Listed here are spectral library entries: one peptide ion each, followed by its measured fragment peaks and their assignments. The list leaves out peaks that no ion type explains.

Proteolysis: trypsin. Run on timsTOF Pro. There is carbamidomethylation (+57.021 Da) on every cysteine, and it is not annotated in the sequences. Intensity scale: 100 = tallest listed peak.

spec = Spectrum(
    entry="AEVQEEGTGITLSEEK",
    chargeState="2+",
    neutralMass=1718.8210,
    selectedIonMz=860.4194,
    ions=[(300.155,11,"b3+"),(357.177,10,"EVQ internal"),(400.221,5,"a4+"),(428.215,15,"b4+"),(486.220,9,"EVQE internal"),(492.229,30,"y4+"),(529.265,8,"a5+"),(557.256,31,"b5+"),(605.315,20,"y5+"),(686.296,16,"b6+"),(706.362,62,"y6+"),(743.319,9,"b7+"),(819.436,7,"y7+"),(826.349,5,"b8-H2O+"),(844.368,17,"b8+"),(876.470,50,"y8+"),(901.389,8,"b9+"),(977.515,24,"y9+"),(1014.473,11,"b10+"),(1016.528,5,"y10-H2O+"),(1034.532,100,"y10+"),(1163.579,53,"y11+"),(1292.622,50,"y12+"),(1402.672,45,"y13-H2O+"),(1420.679,52,"y13+"),(1519.744,40,"y14+"),(1719.830,34,"precursor+")]
)
Confidence: 99%

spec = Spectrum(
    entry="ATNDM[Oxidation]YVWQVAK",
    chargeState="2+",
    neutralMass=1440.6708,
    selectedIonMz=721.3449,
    ions=[(317.221,13,"y3+"),(445.277,27,"y4+"),(540.173,12,"NDM[Oxidation]Y internal"),(631.354,100,"y5+"),(695.229,9,"b6-NH3+"),(730.426,54,"y6+"),(893.487,59,"y7+"),(1155.560,20,"y9+"),(1269.599,12,"y10+")]
)
Confidence: 99%